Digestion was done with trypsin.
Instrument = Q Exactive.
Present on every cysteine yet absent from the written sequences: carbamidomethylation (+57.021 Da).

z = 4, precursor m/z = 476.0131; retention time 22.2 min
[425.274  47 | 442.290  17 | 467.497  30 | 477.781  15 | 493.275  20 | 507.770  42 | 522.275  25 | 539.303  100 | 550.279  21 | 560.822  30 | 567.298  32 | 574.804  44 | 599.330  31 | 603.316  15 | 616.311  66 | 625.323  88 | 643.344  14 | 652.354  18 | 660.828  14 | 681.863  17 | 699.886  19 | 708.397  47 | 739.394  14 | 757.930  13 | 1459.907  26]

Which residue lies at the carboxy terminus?
It is arginine (R).

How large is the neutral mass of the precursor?
1900.023 Da, calculated as (m/z − 1.00728) × 4.

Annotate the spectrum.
{"y4": 539.303, "y11++": 708.397, "y12++": 757.930, "b5": 599.330, "b8++": 493.275, "b9++": 574.804, "b10++": 625.323, "b11++": 681.863, "y4-NH3": 522.275, "y10-NH3++": 643.344, "y11-NH3++": 699.886, "b10-H2O++": 616.311}

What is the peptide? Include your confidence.
KEEVITREYTINLHR [almost certain, 99%]

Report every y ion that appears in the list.
y4, y11 and y12.

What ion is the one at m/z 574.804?
That's b9++ at m/z 574.804, in other words the first 9 residues (KEEVITREY), charge 2+.

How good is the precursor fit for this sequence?
The calculated m/z is 476.0114, so the error is +3.5 ppm.